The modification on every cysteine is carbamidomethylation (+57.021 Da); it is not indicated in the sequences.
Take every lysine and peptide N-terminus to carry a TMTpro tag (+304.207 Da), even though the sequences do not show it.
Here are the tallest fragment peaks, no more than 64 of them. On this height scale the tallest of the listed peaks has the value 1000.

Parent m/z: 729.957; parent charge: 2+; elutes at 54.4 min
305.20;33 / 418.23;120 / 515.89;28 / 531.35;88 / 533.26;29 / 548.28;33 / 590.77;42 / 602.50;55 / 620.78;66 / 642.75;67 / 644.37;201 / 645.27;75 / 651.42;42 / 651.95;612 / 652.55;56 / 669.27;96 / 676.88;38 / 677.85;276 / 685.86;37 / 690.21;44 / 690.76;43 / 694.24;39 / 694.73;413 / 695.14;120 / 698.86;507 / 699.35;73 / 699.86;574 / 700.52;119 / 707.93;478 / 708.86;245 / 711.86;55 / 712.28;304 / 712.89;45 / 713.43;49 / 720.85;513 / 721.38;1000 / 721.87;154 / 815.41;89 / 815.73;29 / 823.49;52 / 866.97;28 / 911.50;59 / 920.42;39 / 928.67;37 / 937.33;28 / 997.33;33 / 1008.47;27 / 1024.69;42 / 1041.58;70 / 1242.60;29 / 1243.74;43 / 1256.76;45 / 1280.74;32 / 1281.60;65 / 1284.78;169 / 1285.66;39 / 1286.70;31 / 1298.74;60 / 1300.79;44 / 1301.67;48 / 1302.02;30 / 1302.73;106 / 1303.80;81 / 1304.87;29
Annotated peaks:
644.37 → y6
1041.58 → y10
418.23 → b1 +L
531.35 → b2 +I
602.50 → b3 +A
815.41 → b5 +GR
1284.78 → b10
911.50 → y9-NH3
1256.76 → a10
721.38 → precursor-H2O^2+
645.27 → y6 13C
1285.66 → b10 13C
Ranking:
  LIAGRPLTGTR (firm, 98%)
Bond coverage: 5 of 10; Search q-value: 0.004; Organism: Streptomyces formicae; Observed mass: 1457.899 Da; Order taken from the database: G4-R5, P6-T10

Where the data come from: The sample was taken from Streptomyces formicae. Sample conditions: material: whole-cell biomass; medium: SFM agar; time: 5 days growth. Digestion: trypsin. How were the spectra acquired? On Orbitrap Eclipse, using CID. Expect fragment mass errors of up to 0.5 m/z.